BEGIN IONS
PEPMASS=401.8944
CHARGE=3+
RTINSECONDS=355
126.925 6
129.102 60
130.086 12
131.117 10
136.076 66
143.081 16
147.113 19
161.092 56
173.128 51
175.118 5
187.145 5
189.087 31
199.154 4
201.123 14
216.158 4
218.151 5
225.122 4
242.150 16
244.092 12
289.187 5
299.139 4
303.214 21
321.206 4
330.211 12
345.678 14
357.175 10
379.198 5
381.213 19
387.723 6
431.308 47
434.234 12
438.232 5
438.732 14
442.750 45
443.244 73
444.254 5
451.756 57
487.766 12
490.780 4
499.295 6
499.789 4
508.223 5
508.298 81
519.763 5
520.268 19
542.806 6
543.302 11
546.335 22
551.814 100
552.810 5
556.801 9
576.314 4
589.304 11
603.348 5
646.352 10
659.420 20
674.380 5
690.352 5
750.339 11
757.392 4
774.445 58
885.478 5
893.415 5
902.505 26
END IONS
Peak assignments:
mz,ion
147.11,y1
303.21,y2
431.31,y3
216.16,y3²⁺
546.34,y4
659.42,y5
330.21,y5²⁺
774.45,y6
387.72,y6²⁺
902.51,y7
451.76,y7²⁺
508.30,y8²⁺
551.81,y9²⁺
189.09,b2
129.10,y1-H2O
130.09,y1-NH3
321.21,y5-H2O²⁺
885.48,y7-NH3
442.75,y7-H2O²⁺
443.24,y7-NH3²⁺
499.30,y8-H2O²⁺
499.79,y8-NH3²⁺
542.81,y9-H2O²⁺
543.30,y9-NH3²⁺
161.09,a2
173.13,int SI-CO
201.12,int SI
242.15,int IQ
244.09,int QD
357.18,int IQD
Sequences that fit:
1. TSIQDIDKRK 0.99
Monoisotopic mass: 1202.6619 Da
Matched intensity: 73%
Order not shown by the fragments: none

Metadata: Proteolysis was carried out with trypsin. Frag. method: HCD.